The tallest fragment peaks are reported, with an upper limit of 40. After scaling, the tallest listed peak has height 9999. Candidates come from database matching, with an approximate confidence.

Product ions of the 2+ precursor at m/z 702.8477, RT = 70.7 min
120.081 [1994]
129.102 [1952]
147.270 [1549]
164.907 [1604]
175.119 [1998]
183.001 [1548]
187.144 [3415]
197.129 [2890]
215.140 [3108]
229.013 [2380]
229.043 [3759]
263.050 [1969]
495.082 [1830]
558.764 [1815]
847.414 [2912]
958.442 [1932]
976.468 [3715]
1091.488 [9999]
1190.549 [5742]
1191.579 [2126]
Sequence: LTVDEDLSDIER [highly likely]
Modified residues: none
Formula: C58H97N15O25
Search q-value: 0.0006
From protein: Serine/threonine-protein phosphatase 4 regulatory subunit 4 (PPP4R4, Q6NUP7)
Protein's organism: Homo sapiens
Measured neutral mass: 1403.681 Da
Assigned peaks:
120.081 [1994] "none"
129.102 [1952] "none"
147.270 [1549] "none"
164.907 [1604] "none"
175.119 [1998] "y1"
183.001 [1548] "none"
187.144 [3415] "a2"
197.129 [2890] "b2-H2O"
215.140 [3108] "b2"
229.013 [2380] "none"
229.043 [3759] "none"
263.050 [1969] "none"
495.082 [1830] "none"
558.764 [1815] "none"
847.414 [2912] "y7"
958.442 [1932] "y8-H2O"
976.468 [3715] "y8"
1091.488 [9999] "y9"
1190.549 [5742] "y10"
1191.579 [2126] "none"

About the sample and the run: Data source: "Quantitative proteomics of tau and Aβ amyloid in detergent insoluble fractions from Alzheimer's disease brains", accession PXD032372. The sample under study is from Homo sapiens. Sarkosyl-insoluble pellets from frontal cortex of Alzheimer's disease brains were analysed by quantitative proteomics to measure amyloid-beta and tau peptides and their modifications. All runs are from AD brains; there is no control group. The sample: material: frontal cortex; clinical group: Alzheimer's disease. The digest was prepared with trypsin. The instrument was Orbitrap Eclipse, and the fragmentation method was HCD.